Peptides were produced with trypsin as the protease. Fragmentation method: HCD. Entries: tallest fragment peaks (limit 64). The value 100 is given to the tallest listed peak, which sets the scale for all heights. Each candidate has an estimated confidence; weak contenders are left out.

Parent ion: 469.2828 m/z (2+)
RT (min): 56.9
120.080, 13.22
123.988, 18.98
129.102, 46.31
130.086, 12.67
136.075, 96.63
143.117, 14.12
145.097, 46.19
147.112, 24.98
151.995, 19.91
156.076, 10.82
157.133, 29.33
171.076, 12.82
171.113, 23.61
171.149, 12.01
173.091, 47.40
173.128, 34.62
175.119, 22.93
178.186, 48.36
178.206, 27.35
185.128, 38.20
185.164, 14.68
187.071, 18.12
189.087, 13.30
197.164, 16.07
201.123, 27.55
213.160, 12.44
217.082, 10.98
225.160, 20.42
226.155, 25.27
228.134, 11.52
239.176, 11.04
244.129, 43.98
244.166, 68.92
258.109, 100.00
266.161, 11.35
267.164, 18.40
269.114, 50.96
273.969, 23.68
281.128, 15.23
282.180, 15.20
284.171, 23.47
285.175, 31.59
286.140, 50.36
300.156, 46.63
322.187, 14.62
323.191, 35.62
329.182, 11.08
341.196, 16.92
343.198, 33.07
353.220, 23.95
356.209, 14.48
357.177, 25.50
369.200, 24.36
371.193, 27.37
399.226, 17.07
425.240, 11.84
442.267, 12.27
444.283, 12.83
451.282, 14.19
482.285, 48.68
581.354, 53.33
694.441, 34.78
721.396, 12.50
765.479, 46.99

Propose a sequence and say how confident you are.
TAALVLHGR
Est. probability: 99%

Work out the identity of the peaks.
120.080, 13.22 [none]
123.988, 18.98 [none]
129.102, 46.31 [none]
130.086, 12.67 [none]
136.075, 96.63 [none]
143.117, 14.12 [none]
145.097, 46.19 [a2]
147.112, 24.98 [none]
151.995, 19.91 [none]
156.076, 10.82 [none]
157.133, 29.33 [none]
171.076, 12.82 [none]
171.113, 23.61 [none]
171.149, 12.01 [none]
173.091, 47.40 [b2]
173.128, 34.62 [none]
175.119, 22.93 [y1]
178.186, 48.36 [none]
178.206, 27.35 [none]
185.128, 38.20 [none]
185.164, 14.68 [none]
187.071, 18.12 [none]
189.087, 13.30 [none]
197.164, 16.07 [none]
201.123, 27.55 [none]
213.160, 12.44 [none]
217.082, 10.98 [none]
225.160, 20.42 [none]
226.155, 25.27 [none]
228.134, 11.52 [none]
239.176, 11.04 [none]
244.129, 43.98 [b3]
244.166, 68.92 [none]
258.109, 100.00 [none]
266.161, 11.35 [none]
267.164, 18.40 [none]
269.114, 50.96 [none]
273.969, 23.68 [none]
281.128, 15.23 [none]
282.180, 15.20 [none]
284.171, 23.47 [none]
285.175, 31.59 [none]
286.140, 50.36 [none]
300.156, 46.63 [none]
322.187, 14.62 [none]
323.191, 35.62 [none]
329.182, 11.08 [none]
341.196, 16.92 [none]
343.198, 33.07 [none]
353.220, 23.95 [none]
356.209, 14.48 [none]
357.177, 25.50 [none]
369.200, 24.36 [y3]
371.193, 27.37 [none]
399.226, 17.07 [none]
425.240, 11.84 [none]
442.267, 12.27 [none]
444.283, 12.83 [none]
451.282, 14.19 [none]
482.285, 48.68 [y4]
581.354, 53.33 [y5]
694.441, 34.78 [y6]
721.396, 12.50 [none]
765.479, 46.99 [y7]